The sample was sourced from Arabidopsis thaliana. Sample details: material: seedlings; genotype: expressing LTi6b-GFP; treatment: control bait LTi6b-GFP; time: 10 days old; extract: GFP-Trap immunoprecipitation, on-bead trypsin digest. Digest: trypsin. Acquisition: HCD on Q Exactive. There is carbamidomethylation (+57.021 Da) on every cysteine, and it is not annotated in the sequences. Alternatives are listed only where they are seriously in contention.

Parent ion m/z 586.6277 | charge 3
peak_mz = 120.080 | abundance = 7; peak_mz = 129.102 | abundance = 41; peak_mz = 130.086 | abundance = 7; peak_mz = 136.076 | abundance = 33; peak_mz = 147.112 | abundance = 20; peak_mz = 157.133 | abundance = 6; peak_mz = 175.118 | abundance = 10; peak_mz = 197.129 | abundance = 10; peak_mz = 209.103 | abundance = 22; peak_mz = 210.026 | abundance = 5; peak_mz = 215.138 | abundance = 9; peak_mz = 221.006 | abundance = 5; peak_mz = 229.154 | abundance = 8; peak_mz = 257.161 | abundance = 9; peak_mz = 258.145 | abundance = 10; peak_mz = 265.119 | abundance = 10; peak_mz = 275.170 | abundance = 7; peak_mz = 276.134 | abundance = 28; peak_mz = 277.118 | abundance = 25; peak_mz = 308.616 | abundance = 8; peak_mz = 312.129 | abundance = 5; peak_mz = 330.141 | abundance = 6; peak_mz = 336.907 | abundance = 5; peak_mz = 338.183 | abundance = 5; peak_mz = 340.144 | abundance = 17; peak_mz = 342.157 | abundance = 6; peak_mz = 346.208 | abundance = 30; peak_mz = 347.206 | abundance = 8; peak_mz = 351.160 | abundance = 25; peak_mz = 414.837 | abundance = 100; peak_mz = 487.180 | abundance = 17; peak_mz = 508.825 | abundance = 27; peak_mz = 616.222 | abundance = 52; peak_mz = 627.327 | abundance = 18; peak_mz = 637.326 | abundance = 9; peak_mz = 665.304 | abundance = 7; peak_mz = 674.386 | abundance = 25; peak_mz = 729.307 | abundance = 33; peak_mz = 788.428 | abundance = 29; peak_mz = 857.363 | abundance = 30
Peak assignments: y1 +K = 147.112; y2 +Q = 275.170; y3 +A = 346.208; y7 = 674.386; y8 +N = 788.428; b2 +AH = 209.103; b3 +M = 340.144; b4 +M[+15.9949] = 487.180; b5 +E = 616.222; b5^2 = 308.616; b6 +I = 729.307; b7 +Q = 857.363; y1-18 = 129.102; y1-17 = 130.086; y2-18 = 257.161; y2-17 = 258.145; b6-64 = 665.304; TI-18 internal = 197.129; TI internal = 215.138; NGGT internal = 330.141
Rank 1: AHMM[+15.9949]EIQINGGTIAQK
Assignment confidence: 90%
Alternative assignments: AHM[+15.9949]MEIQINGGTIAQK 5%
The site of the modification is ambiguous.
PTMs: oxidation on M4
Monoisotopic mass: 1756.8600 Da
Error: +0.7 ppm
Bond coverage: 11 of 15
Order taken from the database: A1-H2, G10-I13